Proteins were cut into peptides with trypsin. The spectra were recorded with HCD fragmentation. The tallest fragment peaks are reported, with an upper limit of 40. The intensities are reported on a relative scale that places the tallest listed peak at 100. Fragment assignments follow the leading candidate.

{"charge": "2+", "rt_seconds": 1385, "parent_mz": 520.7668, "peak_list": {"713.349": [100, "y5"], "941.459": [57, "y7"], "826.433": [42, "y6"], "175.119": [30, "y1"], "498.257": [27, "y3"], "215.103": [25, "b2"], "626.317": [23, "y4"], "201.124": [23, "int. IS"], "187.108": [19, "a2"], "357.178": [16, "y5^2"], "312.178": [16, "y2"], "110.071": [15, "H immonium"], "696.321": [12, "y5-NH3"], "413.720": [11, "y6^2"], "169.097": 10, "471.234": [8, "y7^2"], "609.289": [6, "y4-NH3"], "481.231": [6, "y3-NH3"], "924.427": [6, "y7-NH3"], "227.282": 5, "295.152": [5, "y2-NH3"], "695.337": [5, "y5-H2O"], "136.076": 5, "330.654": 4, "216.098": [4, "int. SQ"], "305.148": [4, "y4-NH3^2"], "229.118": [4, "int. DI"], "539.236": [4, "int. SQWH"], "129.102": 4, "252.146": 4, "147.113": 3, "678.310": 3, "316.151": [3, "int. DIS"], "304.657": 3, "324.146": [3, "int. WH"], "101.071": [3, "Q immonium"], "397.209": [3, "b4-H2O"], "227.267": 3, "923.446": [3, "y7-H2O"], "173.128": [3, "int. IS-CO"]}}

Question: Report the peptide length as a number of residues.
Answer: Its length is 8 residues.

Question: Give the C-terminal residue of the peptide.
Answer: Arginine, symbol R.

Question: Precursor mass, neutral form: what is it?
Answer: First m/z − 1.00728, then × 2: 1039.519 Da.

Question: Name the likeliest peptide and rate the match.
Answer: VDISQWHR (0.99)

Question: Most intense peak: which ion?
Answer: The peak at m/z 713.349 is the ion y5, which here means the last 5 residues (SQWHR), charge 1+.

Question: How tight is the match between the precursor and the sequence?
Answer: By calculation the m/z is 520.7672, which means an error of -0.8 ppm.

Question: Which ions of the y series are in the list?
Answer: y1, y2, y3, y4, y5, y6 and y7.